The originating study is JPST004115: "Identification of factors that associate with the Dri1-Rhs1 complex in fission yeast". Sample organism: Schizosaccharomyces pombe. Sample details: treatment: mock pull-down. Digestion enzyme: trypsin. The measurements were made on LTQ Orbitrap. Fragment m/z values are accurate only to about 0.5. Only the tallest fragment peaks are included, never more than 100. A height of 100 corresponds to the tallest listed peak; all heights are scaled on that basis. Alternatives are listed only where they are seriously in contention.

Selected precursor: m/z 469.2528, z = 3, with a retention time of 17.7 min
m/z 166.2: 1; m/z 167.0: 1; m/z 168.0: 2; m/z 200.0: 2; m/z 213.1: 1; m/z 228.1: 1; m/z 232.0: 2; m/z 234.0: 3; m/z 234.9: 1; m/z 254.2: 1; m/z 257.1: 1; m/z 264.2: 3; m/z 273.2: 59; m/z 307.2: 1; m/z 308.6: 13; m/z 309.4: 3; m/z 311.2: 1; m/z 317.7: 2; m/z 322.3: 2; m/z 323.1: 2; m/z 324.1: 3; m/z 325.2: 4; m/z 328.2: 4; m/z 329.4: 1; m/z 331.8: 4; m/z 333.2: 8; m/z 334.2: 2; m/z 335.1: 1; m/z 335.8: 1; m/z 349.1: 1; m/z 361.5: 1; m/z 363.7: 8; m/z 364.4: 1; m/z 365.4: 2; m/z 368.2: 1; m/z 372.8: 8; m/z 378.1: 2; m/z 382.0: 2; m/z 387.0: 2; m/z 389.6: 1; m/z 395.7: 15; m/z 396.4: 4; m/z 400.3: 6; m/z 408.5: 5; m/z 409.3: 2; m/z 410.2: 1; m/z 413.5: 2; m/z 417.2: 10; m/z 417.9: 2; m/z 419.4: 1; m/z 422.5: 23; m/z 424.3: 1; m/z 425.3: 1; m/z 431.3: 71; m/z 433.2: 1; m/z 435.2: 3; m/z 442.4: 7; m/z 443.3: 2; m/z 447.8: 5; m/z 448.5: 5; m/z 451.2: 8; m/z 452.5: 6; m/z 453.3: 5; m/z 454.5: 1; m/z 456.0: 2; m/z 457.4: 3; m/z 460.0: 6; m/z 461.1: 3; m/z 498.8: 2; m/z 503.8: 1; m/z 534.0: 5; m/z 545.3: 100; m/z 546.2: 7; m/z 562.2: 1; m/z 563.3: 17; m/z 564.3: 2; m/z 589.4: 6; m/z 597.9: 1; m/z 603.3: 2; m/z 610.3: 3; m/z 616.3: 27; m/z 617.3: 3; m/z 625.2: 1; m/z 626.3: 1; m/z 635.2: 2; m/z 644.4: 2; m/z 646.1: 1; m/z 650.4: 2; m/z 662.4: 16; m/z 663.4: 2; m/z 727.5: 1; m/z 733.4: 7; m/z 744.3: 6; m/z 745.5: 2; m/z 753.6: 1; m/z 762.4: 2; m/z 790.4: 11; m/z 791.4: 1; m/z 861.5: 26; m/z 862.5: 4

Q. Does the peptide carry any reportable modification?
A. Negative.

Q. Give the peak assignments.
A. 333.2 is y3 +GTR; 545.3 is y5 +PD; 273.2 is y5²⁺; 308.6 is y6²⁺ +A; 744.3 is y7 +Q; 372.8 is y7²⁺; 400.3 is b4; 563.3 is b5 +Y; 662.4 is b6 +V; 331.8 is b6²⁺; 790.4 is b7 +Q; 395.7 is b7²⁺; 861.5 is b8 +A; 431.3 is b8²⁺; 363.7 is y7-H2O²⁺; 422.5 is y8²⁺ or b8-H2O²⁺; 616.3 is y6 or b12²⁺; 546.2 is y5 isotope; 564.3 is b5 isotope; 663.4 is b6 isotope; 745.5 is y7 isotope; 791.4 is b7 isotope; 862.5 is b8 isotope

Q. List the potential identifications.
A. KVTAYVQAPDGTR
How sure: near certain, 99%

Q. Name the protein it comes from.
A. Plasma membrane ATPase 1 (pma1, P09627), residues 455 to 467.